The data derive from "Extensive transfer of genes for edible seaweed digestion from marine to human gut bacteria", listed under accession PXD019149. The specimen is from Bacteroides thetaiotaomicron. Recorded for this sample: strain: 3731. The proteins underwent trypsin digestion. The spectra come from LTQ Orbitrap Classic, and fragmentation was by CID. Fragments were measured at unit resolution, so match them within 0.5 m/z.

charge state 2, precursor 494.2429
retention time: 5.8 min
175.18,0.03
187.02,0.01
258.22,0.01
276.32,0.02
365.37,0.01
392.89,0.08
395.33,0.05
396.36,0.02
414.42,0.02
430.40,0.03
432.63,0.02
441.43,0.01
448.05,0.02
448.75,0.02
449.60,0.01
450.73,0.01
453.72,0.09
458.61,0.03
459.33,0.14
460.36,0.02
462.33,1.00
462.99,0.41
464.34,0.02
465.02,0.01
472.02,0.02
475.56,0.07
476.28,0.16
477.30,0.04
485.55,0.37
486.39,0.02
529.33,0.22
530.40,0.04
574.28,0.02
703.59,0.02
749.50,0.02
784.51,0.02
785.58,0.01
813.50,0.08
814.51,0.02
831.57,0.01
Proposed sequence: RKEDM[Oxidation]HR (prob. 99%)
Molecular formula: C38H66N16O13S
Mass error: -0.4 ppm
Matched intensity: 27%
Cleavages seen: 3 of 6
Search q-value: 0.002
Protein match: Small ribosomal subunit protein uS7 (rpsG, Q8A473)
Protein's organism: Bacteroides thetaiotaomicron
Peak annotations: 175.18 y1+, 414.42 b3+, 459.33 y3+, 460.36 y3+ isotope, 485.55 p-H2O++, 529.33 b4+, 530.40 b4+ isotope, 574.28 y4+